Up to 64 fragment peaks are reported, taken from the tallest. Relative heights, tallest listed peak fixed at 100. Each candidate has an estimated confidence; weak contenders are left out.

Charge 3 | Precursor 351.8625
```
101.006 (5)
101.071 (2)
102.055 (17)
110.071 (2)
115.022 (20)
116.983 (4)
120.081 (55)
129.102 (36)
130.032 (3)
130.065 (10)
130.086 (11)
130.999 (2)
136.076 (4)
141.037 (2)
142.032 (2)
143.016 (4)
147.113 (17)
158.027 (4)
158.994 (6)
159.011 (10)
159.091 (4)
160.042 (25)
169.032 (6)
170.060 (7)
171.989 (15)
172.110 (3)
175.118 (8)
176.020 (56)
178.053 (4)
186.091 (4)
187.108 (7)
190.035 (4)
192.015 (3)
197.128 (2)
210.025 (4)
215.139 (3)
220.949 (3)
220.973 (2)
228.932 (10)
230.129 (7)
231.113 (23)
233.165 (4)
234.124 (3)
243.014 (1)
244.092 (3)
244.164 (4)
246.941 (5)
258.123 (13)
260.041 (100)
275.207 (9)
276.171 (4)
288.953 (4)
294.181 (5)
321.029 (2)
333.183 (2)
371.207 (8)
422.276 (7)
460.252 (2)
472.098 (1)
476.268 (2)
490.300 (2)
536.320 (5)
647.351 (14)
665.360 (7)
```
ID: QFIENFKK
Estimated confidence: very strong, 99%
Chemical formula: C50H76N12O13; Theoretical neutral mass: 1052.5655 Da; Precursor mass error: +0.2 ppm; Matched intensity: 33%; Backbone bonds with an ion: 5 of 7; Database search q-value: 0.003; Measured neutral mass: 1052.566 Da
Ion assignments:
```
101.006 (5) unknown
101.071 (2) a1
102.055 (17) E immonium
110.071 (2) unknown
115.022 (20) unknown
116.983 (4) unknown
120.081 (55) F immonium
129.102 (36) y1-H2O
130.032 (3) unknown
130.065 (10) unknown
130.086 (11) y1-NH3
130.999 (2) unknown
136.076 (4) unknown
141.037 (2) unknown
142.032 (2) unknown
143.016 (4) unknown
147.113 (17) y1
158.027 (4) unknown
158.994 (6) unknown
159.011 (10) unknown
159.091 (4) unknown
160.042 (25) unknown
169.032 (6) unknown
170.060 (7) unknown
171.989 (15) unknown
172.110 (3) unknown
175.118 (8) unknown
176.020 (56) unknown
178.053 (4) unknown
186.091 (4) unknown
187.108 (7) unknown
190.035 (4) unknown
192.015 (3) unknown
197.128 (2) unknown
210.025 (4) unknown
215.139 (3) unknown
220.949 (3) unknown
220.973 (2) unknown
228.932 (10) unknown
230.129 (7) unknown
231.113 (23) unknown
233.165 (4) unknown
234.124 (3) unknown
243.014 (1) unknown
244.092 (3) unknown
244.164 (4) unknown
246.941 (5) unknown
258.123 (13) b2-H2O
260.041 (100) unknown
275.207 (9) y2
276.171 (4) unknown
288.953 (4) unknown
294.181 (5) unknown
321.029 (2) unknown
333.183 (2) y5++
371.207 (8) b3-H2O
422.276 (7) y3
460.252 (2) unknown
472.098 (1) unknown
476.268 (2) unknown
490.300 (2) unknown
536.320 (5) y4
647.351 (14) y5-H2O
665.360 (7) y5
```

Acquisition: Cleavage enzyme: trypsin. Source instrument: Orbitrap Fusion. Processing: isotope clusters collapsed and converted to charge 1; other peaks left as measured.